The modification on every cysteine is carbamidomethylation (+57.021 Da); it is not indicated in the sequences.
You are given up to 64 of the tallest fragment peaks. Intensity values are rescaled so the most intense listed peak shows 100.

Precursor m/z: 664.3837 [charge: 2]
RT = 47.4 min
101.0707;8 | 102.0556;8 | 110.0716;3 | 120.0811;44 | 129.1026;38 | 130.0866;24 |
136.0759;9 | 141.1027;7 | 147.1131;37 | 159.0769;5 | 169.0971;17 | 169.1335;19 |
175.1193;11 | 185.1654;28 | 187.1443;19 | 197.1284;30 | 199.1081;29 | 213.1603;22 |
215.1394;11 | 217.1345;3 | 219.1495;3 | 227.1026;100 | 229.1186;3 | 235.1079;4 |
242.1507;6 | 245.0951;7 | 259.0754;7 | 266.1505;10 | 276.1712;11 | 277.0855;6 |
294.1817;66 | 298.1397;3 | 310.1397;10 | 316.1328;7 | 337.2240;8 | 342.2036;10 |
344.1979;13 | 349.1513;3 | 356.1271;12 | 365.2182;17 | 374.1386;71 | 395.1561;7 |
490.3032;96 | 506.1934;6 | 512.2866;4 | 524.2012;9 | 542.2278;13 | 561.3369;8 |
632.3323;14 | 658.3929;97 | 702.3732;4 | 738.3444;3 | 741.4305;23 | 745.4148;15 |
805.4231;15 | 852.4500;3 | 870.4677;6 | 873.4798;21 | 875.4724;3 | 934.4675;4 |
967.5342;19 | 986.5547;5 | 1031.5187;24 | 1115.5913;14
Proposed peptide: IVEIQLASVAER, probability 90%
Calculated monoisotopic mass: 1326.7507 Da
Precursor mass error: +1.6 ppm
Bond coverage: 6 of 11
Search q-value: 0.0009
Protein match: Chaperone protein ClpB (clpB, S6A8C1)
Precursor neutral mass: 1326.753 Da
Fragment ions:
ion	m/z
imm(Q)	101.0707
imm(E)	102.0556
y1	175.1193
a2	185.1654
b2	213.1603
b3	342.2036
y6	632.3323
y7	745.4148
y8	873.4798
y9	986.5547
y10	1115.5913

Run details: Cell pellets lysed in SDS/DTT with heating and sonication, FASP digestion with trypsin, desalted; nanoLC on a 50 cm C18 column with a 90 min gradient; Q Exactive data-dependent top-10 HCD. Sample conditions: organism: Treponema pedis; material: cell pellet. Proteins were proteolysed with trypsin. Acquisition was done on Q Exactive.